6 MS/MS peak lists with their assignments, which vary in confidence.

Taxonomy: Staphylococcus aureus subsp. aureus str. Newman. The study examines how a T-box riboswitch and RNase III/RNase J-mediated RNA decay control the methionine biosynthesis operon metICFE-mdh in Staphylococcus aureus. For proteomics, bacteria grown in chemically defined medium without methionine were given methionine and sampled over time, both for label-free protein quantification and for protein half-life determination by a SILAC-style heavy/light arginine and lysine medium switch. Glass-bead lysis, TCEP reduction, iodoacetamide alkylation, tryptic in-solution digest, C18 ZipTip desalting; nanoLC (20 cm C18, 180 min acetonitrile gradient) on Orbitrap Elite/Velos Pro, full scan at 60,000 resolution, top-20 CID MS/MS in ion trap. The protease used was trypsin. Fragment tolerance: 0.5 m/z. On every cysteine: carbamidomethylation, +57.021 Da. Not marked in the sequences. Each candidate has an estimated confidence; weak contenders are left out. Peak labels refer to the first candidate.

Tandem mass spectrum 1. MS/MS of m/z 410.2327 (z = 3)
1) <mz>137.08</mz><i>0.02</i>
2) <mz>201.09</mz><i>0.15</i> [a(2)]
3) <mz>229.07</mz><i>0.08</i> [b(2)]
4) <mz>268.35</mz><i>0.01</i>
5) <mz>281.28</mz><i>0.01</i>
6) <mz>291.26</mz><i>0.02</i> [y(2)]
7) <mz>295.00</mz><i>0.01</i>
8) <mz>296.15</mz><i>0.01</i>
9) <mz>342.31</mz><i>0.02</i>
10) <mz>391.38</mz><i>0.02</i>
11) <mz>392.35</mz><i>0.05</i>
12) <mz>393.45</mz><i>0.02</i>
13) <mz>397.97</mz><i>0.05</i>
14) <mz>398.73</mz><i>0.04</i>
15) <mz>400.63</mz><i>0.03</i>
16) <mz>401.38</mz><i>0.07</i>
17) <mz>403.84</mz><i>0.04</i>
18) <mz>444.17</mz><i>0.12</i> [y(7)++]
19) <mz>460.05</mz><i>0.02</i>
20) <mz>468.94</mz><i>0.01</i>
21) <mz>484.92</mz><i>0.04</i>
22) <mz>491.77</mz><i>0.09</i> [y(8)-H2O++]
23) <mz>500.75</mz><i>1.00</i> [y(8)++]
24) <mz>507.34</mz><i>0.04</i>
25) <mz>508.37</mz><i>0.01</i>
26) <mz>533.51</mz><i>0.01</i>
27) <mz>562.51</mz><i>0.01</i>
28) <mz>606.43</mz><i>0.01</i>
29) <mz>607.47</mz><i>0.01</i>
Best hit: DIITDEDK[Label:13C(6)15N(2)]K[Label:13C(6)15N(2)]K[Label:13C(6)15N(2)] (favoured, 75%)

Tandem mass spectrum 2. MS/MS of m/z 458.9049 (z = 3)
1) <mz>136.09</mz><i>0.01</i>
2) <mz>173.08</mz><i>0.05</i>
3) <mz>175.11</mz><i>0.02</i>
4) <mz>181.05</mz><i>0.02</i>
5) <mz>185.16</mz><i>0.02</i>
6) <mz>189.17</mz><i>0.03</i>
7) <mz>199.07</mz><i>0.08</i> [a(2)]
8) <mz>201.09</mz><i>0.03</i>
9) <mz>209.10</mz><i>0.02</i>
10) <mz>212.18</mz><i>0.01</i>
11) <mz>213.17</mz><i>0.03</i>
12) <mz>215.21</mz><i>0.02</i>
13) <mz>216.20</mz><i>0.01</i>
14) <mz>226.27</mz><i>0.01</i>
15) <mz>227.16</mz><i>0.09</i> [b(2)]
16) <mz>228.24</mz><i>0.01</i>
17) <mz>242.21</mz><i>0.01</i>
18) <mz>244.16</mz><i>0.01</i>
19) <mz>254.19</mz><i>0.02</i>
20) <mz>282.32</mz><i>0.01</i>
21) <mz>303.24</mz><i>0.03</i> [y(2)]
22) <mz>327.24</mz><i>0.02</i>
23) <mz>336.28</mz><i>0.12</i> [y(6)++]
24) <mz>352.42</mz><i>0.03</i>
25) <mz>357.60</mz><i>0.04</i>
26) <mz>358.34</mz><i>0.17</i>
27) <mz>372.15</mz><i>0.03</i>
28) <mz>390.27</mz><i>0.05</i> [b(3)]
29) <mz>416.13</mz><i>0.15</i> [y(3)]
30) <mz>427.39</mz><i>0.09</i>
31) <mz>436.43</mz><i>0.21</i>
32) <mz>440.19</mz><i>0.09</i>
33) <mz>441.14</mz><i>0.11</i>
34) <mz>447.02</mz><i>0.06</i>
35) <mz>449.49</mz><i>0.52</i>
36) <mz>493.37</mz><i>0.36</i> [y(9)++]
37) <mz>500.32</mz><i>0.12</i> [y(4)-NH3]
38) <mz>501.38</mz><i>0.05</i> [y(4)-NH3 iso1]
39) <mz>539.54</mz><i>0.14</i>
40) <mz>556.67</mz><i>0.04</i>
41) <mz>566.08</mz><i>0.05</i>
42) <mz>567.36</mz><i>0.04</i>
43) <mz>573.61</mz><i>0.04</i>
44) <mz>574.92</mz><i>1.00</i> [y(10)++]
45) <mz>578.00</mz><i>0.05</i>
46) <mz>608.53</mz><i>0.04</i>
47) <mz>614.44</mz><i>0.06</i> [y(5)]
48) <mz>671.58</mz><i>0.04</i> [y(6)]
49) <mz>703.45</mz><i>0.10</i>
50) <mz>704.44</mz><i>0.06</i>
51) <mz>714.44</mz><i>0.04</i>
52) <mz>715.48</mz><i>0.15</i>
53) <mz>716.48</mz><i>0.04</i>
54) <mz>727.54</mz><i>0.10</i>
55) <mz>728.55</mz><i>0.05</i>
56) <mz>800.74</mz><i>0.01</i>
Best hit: [Delta:H(2)C(2)]-EAYANEGPTLKR (favoured, 80%)

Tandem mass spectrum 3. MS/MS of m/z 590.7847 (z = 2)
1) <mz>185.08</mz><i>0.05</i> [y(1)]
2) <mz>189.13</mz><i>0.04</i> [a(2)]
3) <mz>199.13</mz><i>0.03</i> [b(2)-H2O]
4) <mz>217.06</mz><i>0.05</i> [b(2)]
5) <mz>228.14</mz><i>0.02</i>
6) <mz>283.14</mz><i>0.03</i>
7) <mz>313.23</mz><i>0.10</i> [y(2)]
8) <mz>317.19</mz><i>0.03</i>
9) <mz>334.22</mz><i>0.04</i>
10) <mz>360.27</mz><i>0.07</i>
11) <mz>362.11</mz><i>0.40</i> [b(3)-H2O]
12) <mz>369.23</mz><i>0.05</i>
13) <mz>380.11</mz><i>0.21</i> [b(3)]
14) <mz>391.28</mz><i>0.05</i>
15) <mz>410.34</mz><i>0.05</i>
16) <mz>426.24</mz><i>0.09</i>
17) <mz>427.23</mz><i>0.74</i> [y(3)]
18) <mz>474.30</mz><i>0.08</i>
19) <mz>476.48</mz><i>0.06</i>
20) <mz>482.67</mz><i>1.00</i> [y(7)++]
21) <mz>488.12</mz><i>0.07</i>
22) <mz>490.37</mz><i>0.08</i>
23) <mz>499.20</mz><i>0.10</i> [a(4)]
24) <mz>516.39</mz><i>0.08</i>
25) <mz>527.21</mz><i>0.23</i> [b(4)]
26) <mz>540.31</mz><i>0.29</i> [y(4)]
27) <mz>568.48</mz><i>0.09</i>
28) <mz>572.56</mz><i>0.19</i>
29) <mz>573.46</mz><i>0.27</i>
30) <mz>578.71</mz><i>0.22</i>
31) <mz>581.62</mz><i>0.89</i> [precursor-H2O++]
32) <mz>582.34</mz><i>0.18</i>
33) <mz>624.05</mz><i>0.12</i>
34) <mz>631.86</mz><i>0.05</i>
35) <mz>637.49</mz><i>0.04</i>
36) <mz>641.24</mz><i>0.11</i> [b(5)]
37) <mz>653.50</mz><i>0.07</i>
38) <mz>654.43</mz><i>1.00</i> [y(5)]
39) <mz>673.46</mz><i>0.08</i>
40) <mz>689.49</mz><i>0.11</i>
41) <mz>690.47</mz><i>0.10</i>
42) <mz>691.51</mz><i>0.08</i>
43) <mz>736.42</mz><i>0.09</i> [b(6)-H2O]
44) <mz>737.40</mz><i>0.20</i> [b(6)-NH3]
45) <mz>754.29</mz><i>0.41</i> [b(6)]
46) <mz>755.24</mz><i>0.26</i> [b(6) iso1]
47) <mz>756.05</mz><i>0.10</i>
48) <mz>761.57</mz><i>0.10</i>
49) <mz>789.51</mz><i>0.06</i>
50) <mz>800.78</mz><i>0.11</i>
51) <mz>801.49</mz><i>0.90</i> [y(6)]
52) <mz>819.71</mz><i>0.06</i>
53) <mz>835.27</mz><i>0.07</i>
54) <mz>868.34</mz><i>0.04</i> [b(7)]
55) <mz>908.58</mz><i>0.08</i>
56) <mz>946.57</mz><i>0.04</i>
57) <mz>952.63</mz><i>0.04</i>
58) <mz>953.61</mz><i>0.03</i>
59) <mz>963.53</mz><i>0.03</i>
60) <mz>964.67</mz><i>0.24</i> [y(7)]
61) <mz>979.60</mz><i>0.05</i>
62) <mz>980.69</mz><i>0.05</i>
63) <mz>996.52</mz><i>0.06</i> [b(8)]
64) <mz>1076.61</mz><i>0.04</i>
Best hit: DTYFNINQR[Label:13C(6)15N(4)] (secure, 99%)
Intensity explained: 70% | Cleavages seen: 7 of 8 | From protein: ABC transporter ATP-binding protein (NWMN_1867, A0A0H3K9G3) | Position in protein: 279-287 | Order taken from the database: D1-T2

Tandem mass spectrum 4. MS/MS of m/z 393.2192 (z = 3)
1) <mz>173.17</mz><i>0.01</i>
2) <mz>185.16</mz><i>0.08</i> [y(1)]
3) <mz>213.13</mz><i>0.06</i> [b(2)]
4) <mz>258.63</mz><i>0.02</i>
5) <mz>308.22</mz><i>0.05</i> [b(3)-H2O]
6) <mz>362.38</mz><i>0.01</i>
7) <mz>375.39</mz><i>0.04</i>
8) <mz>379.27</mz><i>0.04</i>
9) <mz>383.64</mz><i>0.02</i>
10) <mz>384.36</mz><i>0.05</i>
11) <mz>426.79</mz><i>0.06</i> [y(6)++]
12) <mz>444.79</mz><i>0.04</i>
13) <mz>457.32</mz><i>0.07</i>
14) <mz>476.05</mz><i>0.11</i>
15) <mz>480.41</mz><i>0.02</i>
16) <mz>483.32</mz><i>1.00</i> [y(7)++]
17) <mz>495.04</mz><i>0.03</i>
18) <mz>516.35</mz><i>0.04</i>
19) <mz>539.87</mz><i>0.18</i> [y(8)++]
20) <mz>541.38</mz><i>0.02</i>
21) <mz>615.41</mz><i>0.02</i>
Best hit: VLLEEENR[Label:13C(6)15N(4)]R[Label:13C(6)15N(4)] (uncertain, 50%); else VILEEENR[Label:13C(6)15N(4)]R[Label:13C(6)15N(4)] (uncertain, 50%)

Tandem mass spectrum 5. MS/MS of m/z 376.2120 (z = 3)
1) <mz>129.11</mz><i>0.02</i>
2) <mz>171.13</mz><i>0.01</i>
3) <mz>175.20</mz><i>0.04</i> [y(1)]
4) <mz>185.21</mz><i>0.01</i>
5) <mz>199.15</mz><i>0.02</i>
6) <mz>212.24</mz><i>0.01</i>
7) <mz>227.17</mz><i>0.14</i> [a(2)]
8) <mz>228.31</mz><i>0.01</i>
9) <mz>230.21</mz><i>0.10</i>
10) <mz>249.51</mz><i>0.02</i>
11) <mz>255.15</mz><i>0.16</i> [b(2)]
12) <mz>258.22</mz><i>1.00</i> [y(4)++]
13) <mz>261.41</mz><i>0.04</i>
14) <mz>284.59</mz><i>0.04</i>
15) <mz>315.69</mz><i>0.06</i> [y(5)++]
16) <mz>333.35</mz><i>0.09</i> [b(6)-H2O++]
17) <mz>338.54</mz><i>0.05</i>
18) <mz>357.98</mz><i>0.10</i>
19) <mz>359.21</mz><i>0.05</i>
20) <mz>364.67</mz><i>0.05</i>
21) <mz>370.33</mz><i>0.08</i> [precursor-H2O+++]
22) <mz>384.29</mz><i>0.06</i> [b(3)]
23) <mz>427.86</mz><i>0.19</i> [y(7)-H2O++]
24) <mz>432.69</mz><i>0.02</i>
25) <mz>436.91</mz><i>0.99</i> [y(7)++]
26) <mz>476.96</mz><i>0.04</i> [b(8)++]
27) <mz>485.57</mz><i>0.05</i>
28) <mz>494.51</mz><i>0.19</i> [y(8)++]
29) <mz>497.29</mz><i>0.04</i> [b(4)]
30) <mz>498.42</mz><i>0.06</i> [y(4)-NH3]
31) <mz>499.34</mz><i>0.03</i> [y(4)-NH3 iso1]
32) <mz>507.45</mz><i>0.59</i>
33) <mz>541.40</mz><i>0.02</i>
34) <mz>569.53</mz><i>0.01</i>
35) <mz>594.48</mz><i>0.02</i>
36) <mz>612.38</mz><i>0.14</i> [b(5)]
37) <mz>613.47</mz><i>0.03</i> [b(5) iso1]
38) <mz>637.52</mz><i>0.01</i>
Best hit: [Delta:H(2)C(2)]-LDELDALRR (probable, 85%)
Intensity explained: 72% | Cleavages seen: 6 of 8 | From protein: 5-methyltetrahydropteroyltriglutamate--homocysteine methyltransferase (metE, A6QE38) | Position in protein: 348-356 | Order taken from the database: A6-R8

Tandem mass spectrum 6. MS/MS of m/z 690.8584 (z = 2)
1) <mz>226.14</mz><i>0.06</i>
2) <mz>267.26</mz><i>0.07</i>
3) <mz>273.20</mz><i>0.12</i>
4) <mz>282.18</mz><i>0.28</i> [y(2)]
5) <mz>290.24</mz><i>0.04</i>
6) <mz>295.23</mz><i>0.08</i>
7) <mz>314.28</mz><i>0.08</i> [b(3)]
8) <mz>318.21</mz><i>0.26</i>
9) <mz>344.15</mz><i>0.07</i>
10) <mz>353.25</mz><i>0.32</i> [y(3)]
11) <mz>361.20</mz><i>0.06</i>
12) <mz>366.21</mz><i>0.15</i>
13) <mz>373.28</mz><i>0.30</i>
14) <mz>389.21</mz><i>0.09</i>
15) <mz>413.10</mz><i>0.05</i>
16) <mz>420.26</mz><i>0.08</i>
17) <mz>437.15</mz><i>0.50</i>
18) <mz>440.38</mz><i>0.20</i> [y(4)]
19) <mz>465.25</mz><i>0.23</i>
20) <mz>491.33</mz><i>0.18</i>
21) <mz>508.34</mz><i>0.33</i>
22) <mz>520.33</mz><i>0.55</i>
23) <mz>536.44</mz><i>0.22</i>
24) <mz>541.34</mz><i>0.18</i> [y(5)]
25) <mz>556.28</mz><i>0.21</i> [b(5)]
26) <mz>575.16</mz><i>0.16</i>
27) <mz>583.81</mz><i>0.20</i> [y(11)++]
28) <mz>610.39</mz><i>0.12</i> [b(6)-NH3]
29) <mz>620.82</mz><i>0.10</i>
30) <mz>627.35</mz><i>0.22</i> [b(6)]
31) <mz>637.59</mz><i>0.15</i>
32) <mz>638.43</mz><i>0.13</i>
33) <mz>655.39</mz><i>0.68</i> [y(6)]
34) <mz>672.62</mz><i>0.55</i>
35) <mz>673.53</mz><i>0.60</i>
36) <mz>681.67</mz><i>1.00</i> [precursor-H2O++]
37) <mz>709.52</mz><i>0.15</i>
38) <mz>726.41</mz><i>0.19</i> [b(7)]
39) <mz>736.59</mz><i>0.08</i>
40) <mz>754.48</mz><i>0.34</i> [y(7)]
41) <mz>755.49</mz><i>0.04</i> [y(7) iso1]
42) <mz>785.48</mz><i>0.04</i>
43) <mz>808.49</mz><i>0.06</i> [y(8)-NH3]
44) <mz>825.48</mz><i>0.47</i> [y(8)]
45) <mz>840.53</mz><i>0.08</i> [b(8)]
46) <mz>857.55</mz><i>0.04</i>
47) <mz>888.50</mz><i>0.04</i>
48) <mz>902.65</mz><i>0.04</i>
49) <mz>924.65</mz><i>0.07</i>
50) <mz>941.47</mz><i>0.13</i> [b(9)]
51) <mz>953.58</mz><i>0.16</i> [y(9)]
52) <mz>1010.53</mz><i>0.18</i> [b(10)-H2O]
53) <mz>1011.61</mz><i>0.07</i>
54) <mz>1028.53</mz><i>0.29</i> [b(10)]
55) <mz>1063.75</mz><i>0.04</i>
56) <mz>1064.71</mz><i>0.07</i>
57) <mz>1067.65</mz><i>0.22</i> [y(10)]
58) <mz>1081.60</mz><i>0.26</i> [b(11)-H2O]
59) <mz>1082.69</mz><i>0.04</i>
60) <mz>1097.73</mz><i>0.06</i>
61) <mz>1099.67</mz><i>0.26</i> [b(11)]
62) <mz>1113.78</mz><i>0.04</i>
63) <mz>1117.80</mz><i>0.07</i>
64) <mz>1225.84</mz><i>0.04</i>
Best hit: DVVNQAVNTSAPR[Label:13C(6)15N(4)] (secure, 99%)
Intensity explained: 51% | Cleavages seen: 10 of 12 | From protein: Clumping factor A (clfA, Q53653) | Position in protein: 200-212 | Order taken from the database: D1-V2, P12-R13